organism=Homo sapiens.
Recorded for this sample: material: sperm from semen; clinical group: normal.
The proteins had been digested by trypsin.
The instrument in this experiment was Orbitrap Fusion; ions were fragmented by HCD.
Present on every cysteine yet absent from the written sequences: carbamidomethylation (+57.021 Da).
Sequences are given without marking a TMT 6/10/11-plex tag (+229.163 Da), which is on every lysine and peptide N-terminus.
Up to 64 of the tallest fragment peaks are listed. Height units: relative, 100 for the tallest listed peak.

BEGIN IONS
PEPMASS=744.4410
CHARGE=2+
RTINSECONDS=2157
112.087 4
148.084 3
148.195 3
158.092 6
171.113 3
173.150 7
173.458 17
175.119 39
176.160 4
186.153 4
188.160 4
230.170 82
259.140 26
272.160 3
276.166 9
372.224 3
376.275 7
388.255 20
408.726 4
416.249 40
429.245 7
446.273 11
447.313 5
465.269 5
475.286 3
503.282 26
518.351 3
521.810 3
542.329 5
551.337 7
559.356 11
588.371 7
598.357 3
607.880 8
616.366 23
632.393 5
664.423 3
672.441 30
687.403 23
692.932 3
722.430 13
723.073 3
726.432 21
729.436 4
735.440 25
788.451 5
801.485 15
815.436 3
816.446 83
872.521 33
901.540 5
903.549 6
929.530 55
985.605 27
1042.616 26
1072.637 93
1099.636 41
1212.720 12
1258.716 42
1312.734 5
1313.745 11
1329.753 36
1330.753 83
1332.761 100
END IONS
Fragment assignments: y1 +R = 175.119, y2 +T = 276.166, y4 +GI = 446.273, y5 +I = 559.356, y6 +I = 672.441, y7 +E = 801.485, y8 +A = 872.521, y9 +L = 985.605, y10 +S = 1072.637, b1 +W = 416.249, b2 +S = 503.282, b3 +L = 616.366, b4 +A = 687.403, b5 +E = 816.446, b6 +I = 929.530, b7 +I = 1042.616, b8 +G = 1099.636, b9 +I = 1212.720, y1-NH3 = 158.092, y2-NH3 = 259.140, y3-NH3 = 372.224, y4-NH3 = 429.245, y5-NH3 = 542.329, b3-H2O = 598.357, a1 = 388.255, a2 = 475.286, a3 = 588.371, a5 = 788.451, a6 = 901.540, precursor-H2O²⁺ = 735.440, int(IG) = 171.113, int(SLA) = 272.160, immonium R-NH3 = 112.087, whole tag = 230.170
Suggested sequence: WSLAEIIGITR
How sure: confident
Theoretical neutral mass: 1486.8711 Da
Mass error: -2.4 ppm
Measured neutral mass: 1486.867 Da